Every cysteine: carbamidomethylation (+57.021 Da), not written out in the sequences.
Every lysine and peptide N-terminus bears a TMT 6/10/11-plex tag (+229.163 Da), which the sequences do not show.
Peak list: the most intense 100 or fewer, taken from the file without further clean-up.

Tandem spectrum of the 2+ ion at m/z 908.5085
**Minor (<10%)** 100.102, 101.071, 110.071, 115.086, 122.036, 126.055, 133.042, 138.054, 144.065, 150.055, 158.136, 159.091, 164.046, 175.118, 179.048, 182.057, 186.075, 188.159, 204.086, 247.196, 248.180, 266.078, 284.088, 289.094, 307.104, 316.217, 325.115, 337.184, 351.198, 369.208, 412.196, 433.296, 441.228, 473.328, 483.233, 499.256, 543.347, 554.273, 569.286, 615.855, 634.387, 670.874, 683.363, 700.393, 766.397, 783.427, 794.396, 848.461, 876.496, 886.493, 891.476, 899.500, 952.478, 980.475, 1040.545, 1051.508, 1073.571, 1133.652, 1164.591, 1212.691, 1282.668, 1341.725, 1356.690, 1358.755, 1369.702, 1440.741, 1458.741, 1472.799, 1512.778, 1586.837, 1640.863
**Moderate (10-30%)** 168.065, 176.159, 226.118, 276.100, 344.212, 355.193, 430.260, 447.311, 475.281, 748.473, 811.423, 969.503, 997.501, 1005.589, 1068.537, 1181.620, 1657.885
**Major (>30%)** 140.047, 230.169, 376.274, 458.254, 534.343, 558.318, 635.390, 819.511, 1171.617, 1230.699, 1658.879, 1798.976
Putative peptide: NNQPQWALTSAK
Certainty: 0.99
Other candidates: none in contention
Formula: C75[13C]8H132N20[15N]2O23
Calculated monoisotopic mass: 1815.0045 Da
Precursor error: -1.1 ppm
Explained intensity: 58%
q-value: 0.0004
Source protein: Doublecortin domain-containing protein (NEMVEDRAFT_v1g94939, A7RVP9)
Observed mass: 1815.002 Da
Peak annotations: {"101.071": "immonium Q", "159.091": "immonium W", "226.118": "internal QP", "230.169": "cleaved tag", "316.217": "a1", "344.212": "b1", "376.274": "y1", "412.196": "internal PQW", "430.260": "a2", "441.228": "b2-NH3", "447.311": "y2", "458.254": "b2", "483.233": "internal PQWA", "534.343": "y3", "558.318": "a3", "569.286": "b3-NH3", "615.855": "y9^2+", "635.390": "y4", "670.874": "y10-H2O^2+", "683.363": "b4", "748.473": "y5", "783.427": "a5", "794.396": "b5-NH3", "811.423": "b5", "819.511": "y6", "899.500": "prec-H2O^2+", "969.503": "a6", "980.475": "b6-NH3", "997.501": "b6", "1005.589": "y7", "1040.545": "a7", "1051.508": "b7-NH3", "1068.537": "b7", "1133.652": "y8", "1164.591": "b8-NH3", "1181.620": "b8", "1212.691": "y9-H2O", "1230.699": "y9", "1282.668": "b9", "1341.725": "y10-NH3", "1358.755": "y10", "1369.702": "b10", "1440.741": "b11", "1472.799": "y11"}

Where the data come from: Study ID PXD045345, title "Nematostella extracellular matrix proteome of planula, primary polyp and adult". This one is from Nematostella vectensis. The sample: material: decellularized mesoglea (extracellular matrix). Proteins were proteolysed with trypsin. The instrument was Q Exactive.